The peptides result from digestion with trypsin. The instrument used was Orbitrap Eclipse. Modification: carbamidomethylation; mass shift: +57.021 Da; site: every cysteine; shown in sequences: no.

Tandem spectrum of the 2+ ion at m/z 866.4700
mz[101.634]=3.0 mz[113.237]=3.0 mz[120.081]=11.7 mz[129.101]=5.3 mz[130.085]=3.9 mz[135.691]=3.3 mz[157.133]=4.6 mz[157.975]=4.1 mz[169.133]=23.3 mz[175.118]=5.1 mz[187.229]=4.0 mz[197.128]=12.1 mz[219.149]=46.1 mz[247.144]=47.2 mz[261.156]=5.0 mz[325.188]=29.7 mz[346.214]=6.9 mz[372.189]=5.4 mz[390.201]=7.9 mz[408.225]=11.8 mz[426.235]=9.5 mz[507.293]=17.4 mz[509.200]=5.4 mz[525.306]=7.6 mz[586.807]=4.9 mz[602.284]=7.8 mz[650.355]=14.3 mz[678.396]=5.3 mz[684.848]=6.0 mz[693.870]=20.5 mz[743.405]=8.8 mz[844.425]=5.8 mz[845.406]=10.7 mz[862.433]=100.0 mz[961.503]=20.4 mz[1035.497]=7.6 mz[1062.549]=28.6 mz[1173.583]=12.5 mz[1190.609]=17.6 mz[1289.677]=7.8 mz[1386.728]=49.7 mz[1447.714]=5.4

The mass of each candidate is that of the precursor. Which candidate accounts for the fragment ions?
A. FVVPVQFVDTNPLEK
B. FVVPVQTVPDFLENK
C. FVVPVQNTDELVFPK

B.

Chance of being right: 99%
Annotation:
120.081 imm. F
129.101 y(1)-H2O
130.085 y(1)-NH3
169.133 internal VP-CO
197.128 internal VP
219.149 a(2)
247.144 b(2)
261.156 y(2)
325.188 internal PVQ
346.214 b(3)
372.189 y(3)-H2O
390.201 y(3)
426.235 internal PVQT
525.306 internal PVQTV
586.807 y(10)-H2O^2
602.284 internal PDFLE
650.355 y(5)
693.870 y(12)^2
743.405 y(13)^2
844.425 y(7)-H2O
845.406 y(7)-NH3
862.433 y(7)
961.503 y(8)
1062.549 y(9)
1173.583 y(10)-NH3
1190.609 y(10)
1289.677 y(11)
1386.728 y(12)